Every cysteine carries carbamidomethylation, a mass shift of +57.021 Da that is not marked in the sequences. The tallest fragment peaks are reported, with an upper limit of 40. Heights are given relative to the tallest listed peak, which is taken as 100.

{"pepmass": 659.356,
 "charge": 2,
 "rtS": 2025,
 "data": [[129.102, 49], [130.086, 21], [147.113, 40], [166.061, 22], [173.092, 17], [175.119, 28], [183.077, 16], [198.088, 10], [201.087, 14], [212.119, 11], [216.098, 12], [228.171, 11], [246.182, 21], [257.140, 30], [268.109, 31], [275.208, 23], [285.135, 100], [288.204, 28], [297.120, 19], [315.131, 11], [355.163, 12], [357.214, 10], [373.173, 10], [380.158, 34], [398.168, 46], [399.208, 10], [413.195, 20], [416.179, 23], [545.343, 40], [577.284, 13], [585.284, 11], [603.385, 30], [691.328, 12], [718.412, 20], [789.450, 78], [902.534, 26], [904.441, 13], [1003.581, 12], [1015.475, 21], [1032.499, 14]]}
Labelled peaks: y1-H2O+ 129.102; y1-NH3+ 130.086; y1+ 147.113; a2+ 173.092; b2-H2O+ 183.077; internal-NT-H2O 198.088; b2+ 201.087; internal-NT 216.098; internal-VK 228.171; y2+ 275.208; b3-H2O+ 297.120; b3+ 315.131; b4-H2O+ 398.168; b4+ 416.179; y6+ 603.385; y7+ 718.412; y8+ 789.450; y9+ 902.534; y10+ 1003.581
Putative peptide: EANTIADGTAVKK
Probability correct: 99%
Chemical formula: C55H96N16O21 | Monoisotopic mass: 1316.6936 Da | Intensity explained: 49% | Protein: threonine ammonia-lyase (ilvA, D5RDB3) | Organism: Fusobacterium nucleatum | Residues whose order the peaks leave open: E1-A2, G8-V11

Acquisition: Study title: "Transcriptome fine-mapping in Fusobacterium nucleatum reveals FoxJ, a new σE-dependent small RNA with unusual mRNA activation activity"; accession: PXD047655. The sample derives from Fusobacterium nucleatum subsp. nucleatum ATCC 23726. The study maps transcript 5' and 3' ends in Fusobacterium nucleatum and characterises FoxJ, a sigma E-dependent small RNA. Proteomics compared cells overexpressing FoxJ from a plasmid with empty-plasmid controls, by analysis of an excised SDS gel band and by label-free total proteome analysis. Sample details: strain: ATCC 23726; material: cells; genome: NZ_CP028109.1. The digestion used trypsin. Instrument and fragmentation method: Orbitrap Fusion, HCD.